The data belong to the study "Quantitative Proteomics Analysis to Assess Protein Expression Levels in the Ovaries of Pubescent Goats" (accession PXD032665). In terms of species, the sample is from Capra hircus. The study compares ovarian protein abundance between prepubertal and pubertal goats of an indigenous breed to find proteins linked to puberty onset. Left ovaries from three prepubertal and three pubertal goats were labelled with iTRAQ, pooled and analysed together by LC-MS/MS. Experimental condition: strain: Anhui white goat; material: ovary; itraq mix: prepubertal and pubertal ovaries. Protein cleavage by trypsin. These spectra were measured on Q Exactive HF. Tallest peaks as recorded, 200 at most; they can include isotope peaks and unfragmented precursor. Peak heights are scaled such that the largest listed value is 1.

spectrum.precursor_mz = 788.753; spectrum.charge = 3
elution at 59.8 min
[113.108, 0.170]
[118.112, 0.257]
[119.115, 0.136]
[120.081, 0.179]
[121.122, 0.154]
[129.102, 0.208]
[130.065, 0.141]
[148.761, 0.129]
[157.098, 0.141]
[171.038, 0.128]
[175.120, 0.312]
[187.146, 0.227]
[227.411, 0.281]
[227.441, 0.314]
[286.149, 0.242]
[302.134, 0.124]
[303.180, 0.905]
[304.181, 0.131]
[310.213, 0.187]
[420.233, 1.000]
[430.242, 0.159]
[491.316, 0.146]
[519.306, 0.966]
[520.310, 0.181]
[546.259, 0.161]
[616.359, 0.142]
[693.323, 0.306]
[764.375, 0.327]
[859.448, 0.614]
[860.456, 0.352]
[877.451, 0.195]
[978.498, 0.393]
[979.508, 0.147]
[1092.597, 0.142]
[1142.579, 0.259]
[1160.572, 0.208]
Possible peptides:
1. [iTRAQ8plex]-DVPWGVDSLITLAFQDQR 99%
Chemical formula: C100[13C]7H166N27[15N]O32; Theoretical neutral mass: 2363.2428 Da; Bond coverage: 12 of 17; Residues the ladder does not order: W4-G5, V6-S8, Q15-D16
Ion assignments: 175.12 y1+; 303.18 y2+; 546.26 y4+; 693.32 y5+; 764.38 y6+; 877.45 y7+; 978.50 y8+; 420.23 b1+; 519.31 b2+; 616.36 b3+; 859.45 b5+; 1160.57 b8+; 286.15 y2-NH3+; 1142.58 b8-H2O+; 491.32 a2+; 129.10 internal-GV-CO; 157.10 internal-GV; 302.13 internal-VDS; 113.11 tag reporter; 118.11 tag reporter; 119.12 tag reporter; 121.12 tag reporter; 304.18 y2+ isotope; 520.31 b2+ isotope; 860.46 b5+ isotope; 979.51 y8+ isotope